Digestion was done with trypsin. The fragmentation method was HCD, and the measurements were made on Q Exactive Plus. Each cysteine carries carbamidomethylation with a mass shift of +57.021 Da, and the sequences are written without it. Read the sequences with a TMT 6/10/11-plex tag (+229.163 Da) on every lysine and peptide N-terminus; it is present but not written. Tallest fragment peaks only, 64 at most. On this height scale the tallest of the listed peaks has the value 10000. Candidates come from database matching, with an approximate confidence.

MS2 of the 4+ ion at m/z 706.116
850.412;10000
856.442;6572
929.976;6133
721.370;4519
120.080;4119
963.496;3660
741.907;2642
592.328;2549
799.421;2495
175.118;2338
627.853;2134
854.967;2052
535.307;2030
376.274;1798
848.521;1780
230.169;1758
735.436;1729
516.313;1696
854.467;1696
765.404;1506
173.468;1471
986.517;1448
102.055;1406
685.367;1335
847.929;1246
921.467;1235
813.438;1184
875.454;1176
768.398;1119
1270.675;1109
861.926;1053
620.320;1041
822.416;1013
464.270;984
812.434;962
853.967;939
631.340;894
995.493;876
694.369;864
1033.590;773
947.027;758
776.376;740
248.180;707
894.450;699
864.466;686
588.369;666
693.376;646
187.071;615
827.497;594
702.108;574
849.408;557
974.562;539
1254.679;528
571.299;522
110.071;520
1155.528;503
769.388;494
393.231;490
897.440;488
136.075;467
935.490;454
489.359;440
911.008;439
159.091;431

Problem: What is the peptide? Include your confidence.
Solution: YAAGEELFNDLDKEHDLLDR [confident]

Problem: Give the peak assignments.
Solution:
y1+	175.12
y4+	516.31
y5+	631.34
y6+	768.40
y7+	897.44
y8++	627.85
y9++	685.37
y10++	741.91
y11++	799.42
y12++	856.44
y12+++	571.30
y13++	929.98
y13+++	620.32
y14++	986.52
b1+	393.23
b2+	464.27
b3+	535.31
b4+	592.33
b5+	721.37
b6+	850.41
b7+	963.50
b16+++	769.39
y12-NH3++	847.93
y13-NH3++	921.47
a5+	693.38
a6+	822.42
internal-GE	187.07
immonium E	102.06
immonium H	110.07
immonium F	120.08
immonium Y	136.08
intact tag	230.17

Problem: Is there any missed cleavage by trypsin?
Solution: The count is 1, after K13.

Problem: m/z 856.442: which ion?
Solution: It is y12++ at m/z 856.442: the last 12 residues (NDLDKEHDLLDR), charge 2+.

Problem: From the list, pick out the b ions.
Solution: b1, b2, b3, b4, b5, b6, b7 and b16.

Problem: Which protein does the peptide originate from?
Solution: Uncharacterized protein (CTHT_0027170, G0S6X1, Chaetomium thermophilum), residues 184 to 203.